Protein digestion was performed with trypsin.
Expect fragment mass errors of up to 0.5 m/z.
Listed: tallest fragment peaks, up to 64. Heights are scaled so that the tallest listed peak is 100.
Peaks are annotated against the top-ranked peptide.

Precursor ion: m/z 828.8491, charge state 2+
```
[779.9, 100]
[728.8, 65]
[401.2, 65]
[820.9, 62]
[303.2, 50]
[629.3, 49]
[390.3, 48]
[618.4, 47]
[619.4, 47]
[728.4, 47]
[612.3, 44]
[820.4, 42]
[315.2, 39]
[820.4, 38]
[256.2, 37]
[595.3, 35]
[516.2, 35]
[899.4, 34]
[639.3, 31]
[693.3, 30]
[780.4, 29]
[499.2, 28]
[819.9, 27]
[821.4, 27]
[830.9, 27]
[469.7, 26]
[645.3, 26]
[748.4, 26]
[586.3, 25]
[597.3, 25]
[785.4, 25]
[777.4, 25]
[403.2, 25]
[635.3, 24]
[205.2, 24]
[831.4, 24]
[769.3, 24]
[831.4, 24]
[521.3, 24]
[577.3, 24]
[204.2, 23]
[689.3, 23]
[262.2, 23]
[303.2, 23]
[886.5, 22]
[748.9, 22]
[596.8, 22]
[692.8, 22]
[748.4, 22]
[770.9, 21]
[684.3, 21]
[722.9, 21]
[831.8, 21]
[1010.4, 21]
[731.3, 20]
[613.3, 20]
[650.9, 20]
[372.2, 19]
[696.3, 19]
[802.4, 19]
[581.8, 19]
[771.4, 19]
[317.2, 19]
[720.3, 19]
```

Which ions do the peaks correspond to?
204.2 → y2 +GK
303.2 → y3 +V
390.3 → y4 +S
521.3 → y5 +M
618.4 → y6 +P
785.4 → y7 +S[Phospho]
899.4 → y8 +N
692.8 → y12++
728.4 → y13++ +A
401.2 → b4
516.2 → b5 +D
629.3 → b6 +L
1010.4 → y9-H2O
256.2 → b3-NH3
499.2 → b5-NH3
612.3 → b6-NH3
779.9 → precursor-H3PO4++
819.9 → precursor-H2O++
613.3 → b6-NH3 13C

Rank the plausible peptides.
NSAQDLENS[Phospho]PMSVGK, 0.98

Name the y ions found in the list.
y2, y3, y4, y5, y6, y7, y8, y12 and y13.

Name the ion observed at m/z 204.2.
That peak, m/z 204.2, is y2: the last 2 residues (GK), charge 1+.

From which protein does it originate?
Protein CCC1 (CCC1, P47818), residues 60 to 74.

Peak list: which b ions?
b4, b5 and b6.